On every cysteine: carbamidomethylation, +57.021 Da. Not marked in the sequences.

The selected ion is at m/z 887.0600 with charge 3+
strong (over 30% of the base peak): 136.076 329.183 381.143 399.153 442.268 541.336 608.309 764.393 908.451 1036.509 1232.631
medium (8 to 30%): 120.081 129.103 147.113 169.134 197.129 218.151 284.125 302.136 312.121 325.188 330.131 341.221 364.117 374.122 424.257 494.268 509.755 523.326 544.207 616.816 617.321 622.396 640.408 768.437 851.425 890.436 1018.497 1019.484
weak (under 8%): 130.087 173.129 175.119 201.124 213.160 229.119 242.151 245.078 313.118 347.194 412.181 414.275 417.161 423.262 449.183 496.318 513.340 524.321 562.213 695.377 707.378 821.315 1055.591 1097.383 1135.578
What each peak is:
120.08: immonium F
129.10: y1-H2O
130.09: y1-NH3
136.08: immonium Y
147.11: y1
169.13: internal PV-CO
197.13: internal PV
201.12: y2-NH3
213.16: internal VL
218.15: y2
229.12: internal LD
245.08: internal DE
284.13: b3-H2O
302.14: b3
325.19: internal PVQ
329.18: y3-H2O
347.19: y3
374.12: internal DEE
509.76: y10-H2O²⁺
608.31: y5
616.82: y12²⁺
617.32: y12²⁺ iso1
707.38: y6
764.39: y7
851.43: y8
890.44: y9-H2O
908.45: y9
1018.50: y10-H2O
1019.48: y10-NH3
1036.51: y10
1135.58: y11
1232.63: y12
Proposed peptides:
* N[Deamidated]VSYCGVLDEECPVQGSGVNFEAK (prob. 0.90)
Precursor error: +0.1 ppm; Matched intensity: 60%; Bond coverage: 12 of 23; Organism: Homo sapiens; Order not fixed by the main ion series: N1-S3, Y4-C12, N20-F21

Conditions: The specimen is from Homo sapiens. Which fragmentation method? HCD.